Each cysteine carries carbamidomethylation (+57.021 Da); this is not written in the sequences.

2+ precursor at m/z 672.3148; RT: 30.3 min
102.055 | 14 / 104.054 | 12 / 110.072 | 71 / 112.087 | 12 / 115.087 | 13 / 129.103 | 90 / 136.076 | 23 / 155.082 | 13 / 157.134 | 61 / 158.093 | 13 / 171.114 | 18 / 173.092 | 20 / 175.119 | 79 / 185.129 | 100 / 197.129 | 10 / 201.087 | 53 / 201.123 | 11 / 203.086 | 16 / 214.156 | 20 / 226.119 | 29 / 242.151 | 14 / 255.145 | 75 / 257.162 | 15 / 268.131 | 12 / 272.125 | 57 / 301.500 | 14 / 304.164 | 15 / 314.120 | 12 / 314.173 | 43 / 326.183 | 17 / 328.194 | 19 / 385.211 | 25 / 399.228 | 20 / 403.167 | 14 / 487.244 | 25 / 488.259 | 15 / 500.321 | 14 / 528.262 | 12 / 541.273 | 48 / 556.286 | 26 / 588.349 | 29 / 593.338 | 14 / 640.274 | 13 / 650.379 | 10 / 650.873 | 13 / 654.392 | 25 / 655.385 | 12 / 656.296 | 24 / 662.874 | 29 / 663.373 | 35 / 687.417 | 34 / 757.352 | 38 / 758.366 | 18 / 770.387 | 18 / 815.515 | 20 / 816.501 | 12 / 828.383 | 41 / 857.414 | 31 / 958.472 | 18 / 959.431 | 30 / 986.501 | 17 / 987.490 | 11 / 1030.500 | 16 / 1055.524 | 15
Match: IAEAMATDGGTAHV, 0.90
Error: -2.7 ppm; Matched intensity: 40%; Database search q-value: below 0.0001; Stretches of unproven order: I1-A2, G9-T11, H13-V14
Ion assignments:
102.055 | 14 imm E / 104.054 | 12 imm M / 110.072 | 71 imm H / 112.087 | 12 n/a / 115.087 | 13 n/a / 129.103 | 90 n/a / 136.076 | 23 n/a / 155.082 | 13 n/a / 157.134 | 61 a2 / 158.093 | 13 n/a / 171.114 | 18 n/a / 173.092 | 20 n/a / 175.119 | 79 n/a / 185.129 | 100 b2 / 197.129 | 10 n/a / 201.087 | 53 n/a / 201.123 | 11 n/a / 203.086 | 16 n/a / 214.156 | 20 n/a / 226.119 | 29 n/a / 242.151 | 14 n/a / 255.145 | 75 y2 / 257.162 | 15 n/a / 268.131 | 12 n/a / 272.125 | 57 internal AEA / 301.500 | 14 n/a / 304.164 | 15 n/a / 314.120 | 12 n/a / 314.173 | 43 b3 / 326.183 | 17 y3 / 328.194 | 19 n/a / 385.211 | 25 b4 / 399.228 | 20 n/a / 403.167 | 14 internal AEAM / 487.244 | 25 n/a / 488.259 | 15 n/a / 500.321 | 14 n/a / 528.262 | 12 n/a / 541.273 | 48 y6 / 556.286 | 26 n/a / 588.349 | 29 n/a / 593.338 | 14 n/a / 640.274 | 13 n/a / 650.379 | 10 n/a / 650.873 | 13 n/a / 654.392 | 25 n/a / 655.385 | 12 n/a / 656.296 | 24 y7 / 662.874 | 29 n/a / 663.373 | 35 n/a / 687.417 | 34 n/a / 757.352 | 38 y8 / 758.366 | 18 n/a / 770.387 | 18 n/a / 815.515 | 20 n/a / 816.501 | 12 n/a / 828.383 | 41 y9 / 857.414 | 31 n/a / 958.472 | 18 n/a / 959.431 | 30 y10 / 986.501 | 17 n/a / 987.490 | 11 n/a / 1030.500 | 16 n/a / 1055.524 | 15 n/a

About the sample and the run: Origin (species): Streptomyces peucetius subsp. caesius. Proteins were digested with trypsin. The instrument in this experiment was Q Exactive HF; ions were fragmented by HCD.